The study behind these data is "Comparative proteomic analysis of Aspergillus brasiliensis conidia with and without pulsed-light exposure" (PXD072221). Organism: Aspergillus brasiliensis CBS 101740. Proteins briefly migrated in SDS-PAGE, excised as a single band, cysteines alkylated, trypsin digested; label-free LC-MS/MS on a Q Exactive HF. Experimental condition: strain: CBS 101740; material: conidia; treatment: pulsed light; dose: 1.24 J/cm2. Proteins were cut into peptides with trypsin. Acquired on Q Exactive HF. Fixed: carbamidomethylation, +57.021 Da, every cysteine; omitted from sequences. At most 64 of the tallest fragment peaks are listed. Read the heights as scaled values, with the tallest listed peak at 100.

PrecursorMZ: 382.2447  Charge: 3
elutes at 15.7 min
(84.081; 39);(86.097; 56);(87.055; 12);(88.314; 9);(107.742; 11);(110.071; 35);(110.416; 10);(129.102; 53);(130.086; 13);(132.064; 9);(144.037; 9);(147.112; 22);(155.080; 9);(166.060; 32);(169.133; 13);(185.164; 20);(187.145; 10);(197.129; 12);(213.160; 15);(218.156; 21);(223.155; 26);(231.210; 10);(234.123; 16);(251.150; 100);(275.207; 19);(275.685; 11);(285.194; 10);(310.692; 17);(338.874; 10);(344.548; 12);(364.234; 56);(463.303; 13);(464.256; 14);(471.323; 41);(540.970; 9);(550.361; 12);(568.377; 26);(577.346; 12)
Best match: LHLVNPPVKK, probability 0.99
PTMs: none; Elemental formula: C54H93N15O12; Mass error: -0.5 ppm; From protein: DUF6699 domain-containing protein (ASPBRDRAFT_122521, A0A1L9UR25); Location: 81-90; Taxon: Aspergillus brasiliensis; Order not shown by the fragments: P7-V8
Peak identities: 251.150 -> b2; 86.097 -> L/I immonium; 364.234 -> b3; 129.102 -> y1-H2O; 471.323 -> y4; 84.081 -> K-NH3 immonium; 110.071 -> H immonium; 223.155 -> a2; 568.377 -> y5; 147.112 -> y1; 185.164 -> internal-LV-CO; 275.207 -> y2; 213.160 -> internal-LV; 463.303 -> b4; 169.133 -> internal-PV-CO; 130.086 -> y1-NH3; 197.129 -> internal-PV; 87.055 -> N immonium; 577.346 -> b5; 344.548 -> y9^3+